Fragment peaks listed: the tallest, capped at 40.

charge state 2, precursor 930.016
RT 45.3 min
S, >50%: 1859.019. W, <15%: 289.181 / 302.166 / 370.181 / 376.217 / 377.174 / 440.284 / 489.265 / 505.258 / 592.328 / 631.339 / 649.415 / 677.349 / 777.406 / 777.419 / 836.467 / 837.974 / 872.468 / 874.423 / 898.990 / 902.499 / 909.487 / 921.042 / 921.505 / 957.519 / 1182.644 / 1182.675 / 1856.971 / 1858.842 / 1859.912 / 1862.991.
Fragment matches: 302.166: b3, 376.217: y4, 505.258: y5, 677.349: b6, 777.406: b14-NH3(2+), 902.499: b8, 921.505: prec-NH3(2+), 957.519: y9, 1182.675: y11, 1859.019: prec
Best match: TSIFLDPKPELIESAAK
ID confidence: probable
Not ruled out: none close
Modifications: none
Elemental formula: C85H139N19O27
Calculated monoisotopic mass: 1858.0088 Da
Share of listed intensity explained: 73%
Backbone bonds with an ion: 5 of 16
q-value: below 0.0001
Protein match: Pyridoxine 5'-phosphate synthase (pdxJ, A0A3M7LAD3)
Location: 128-144
Neutral mass: 1858.017 Da
Stretches of unproven order: T1-I3, F4-D6, P7-K8, P9-I12, S14-K17

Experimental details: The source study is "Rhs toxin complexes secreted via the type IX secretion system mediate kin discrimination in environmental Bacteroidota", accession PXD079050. The sample under study is from Chryseobacterium nematophagum. The protein sample was treated with trypsin for digestion. Spectra from timsTOF HT.